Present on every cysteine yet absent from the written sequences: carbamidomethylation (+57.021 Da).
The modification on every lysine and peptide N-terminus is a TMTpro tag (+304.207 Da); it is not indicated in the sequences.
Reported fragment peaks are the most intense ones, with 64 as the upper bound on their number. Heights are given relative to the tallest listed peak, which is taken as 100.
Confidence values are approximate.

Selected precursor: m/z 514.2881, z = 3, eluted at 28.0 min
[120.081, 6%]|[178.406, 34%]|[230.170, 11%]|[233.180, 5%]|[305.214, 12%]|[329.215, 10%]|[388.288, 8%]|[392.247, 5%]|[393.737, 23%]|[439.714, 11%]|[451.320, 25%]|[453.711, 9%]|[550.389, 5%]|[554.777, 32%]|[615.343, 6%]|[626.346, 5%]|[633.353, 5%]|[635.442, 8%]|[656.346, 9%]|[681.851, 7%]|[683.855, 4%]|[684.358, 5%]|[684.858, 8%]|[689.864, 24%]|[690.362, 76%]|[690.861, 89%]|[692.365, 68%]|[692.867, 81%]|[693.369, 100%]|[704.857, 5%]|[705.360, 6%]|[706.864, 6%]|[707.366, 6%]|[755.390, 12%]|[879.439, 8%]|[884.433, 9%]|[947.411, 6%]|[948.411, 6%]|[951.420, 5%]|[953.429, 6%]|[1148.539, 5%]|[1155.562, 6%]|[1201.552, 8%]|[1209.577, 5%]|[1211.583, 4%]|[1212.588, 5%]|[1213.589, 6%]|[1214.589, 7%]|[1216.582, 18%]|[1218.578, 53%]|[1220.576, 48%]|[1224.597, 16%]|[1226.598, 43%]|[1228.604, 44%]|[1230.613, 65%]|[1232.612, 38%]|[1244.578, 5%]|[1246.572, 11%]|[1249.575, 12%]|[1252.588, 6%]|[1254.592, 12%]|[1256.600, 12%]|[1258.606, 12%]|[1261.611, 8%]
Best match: SYAEELAK plus a sodium ion in place of a proton (+21.982 Da), site not determined [40%]
Measured neutral mass: 1539.842 Da
Peak identities: {"y1": 451.320, "y4(2+)": 393.737, "b4": 755.390, "whole tag": 305.214, "y3": 635.442, "b1": 392.247, "b3": 626.346}

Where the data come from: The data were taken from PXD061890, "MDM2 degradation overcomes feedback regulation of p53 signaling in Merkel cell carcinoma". The sample under study is from Homo sapiens. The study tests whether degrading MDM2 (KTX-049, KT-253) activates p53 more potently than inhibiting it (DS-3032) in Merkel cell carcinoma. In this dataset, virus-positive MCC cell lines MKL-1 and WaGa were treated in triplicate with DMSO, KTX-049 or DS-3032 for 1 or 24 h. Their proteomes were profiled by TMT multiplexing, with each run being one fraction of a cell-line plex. Enzyme: trypsin. The instrument in this experiment was Orbitrap Fusion Lumos; ions were fragmented by HCD.